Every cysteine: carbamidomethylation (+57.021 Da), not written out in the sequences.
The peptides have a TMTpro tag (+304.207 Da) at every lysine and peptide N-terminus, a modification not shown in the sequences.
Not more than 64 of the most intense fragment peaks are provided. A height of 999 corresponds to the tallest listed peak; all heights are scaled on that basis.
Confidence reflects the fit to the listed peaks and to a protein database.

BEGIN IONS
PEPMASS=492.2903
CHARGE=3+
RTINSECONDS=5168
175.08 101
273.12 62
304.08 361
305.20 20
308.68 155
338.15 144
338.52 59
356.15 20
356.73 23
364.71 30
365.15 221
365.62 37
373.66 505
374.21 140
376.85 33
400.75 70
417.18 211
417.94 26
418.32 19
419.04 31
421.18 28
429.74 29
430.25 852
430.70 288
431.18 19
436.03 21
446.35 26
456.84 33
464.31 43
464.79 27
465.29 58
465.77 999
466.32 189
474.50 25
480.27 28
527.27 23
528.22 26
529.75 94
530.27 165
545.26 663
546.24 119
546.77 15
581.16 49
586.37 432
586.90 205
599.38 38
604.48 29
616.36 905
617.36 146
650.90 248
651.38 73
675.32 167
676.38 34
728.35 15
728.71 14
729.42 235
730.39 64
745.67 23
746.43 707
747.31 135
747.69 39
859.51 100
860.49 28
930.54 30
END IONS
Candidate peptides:
- ALDAALAQIER | 99%
Modified residues: only the fixed ones | Theoretical neutral mass: 1473.8476 Da | Error: +1.0 ppm | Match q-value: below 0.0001 | Residues the ladder does not order: A1-D3
Marked peaks: b7++ at 465.77; y5 at 616.36; b6++ at 430.25; b5 at 746.43; y4 at 545.26; b5++ at 373.66; b9++ at 586.37; y2 at 304.08; b10++ at 650.90; y6 at 729.42; y6++ at 365.15; y3 at 417.18; b4 at 675.32; b8++ at 530.27; y5++ at 308.68; y5 iso1 at 617.36; b4++ at 338.15; b5 iso1 at 747.31; y4 iso1 at 546.24; y1 at 175.08; b6 at 859.51; y7++ at 400.75; y6 iso1 at 730.39; y4++ at 273.12; b4 iso1 at 676.38; b7 at 930.54; b3 at 604.48; b6 iso1 at 860.49; b6-H2O++ at 421.18; y4-NH3 at 528.22; y4-H2O at 527.27

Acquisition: Species of origin: Streptomyces formicae. Sample details: material: whole-cell biomass; medium: SFM agar; time: 5 days growth. The digesting enzyme was trypsin. Instrument and fragmentation method: Orbitrap Eclipse, CID. Expect fragment mass errors of up to 0.5 m/z.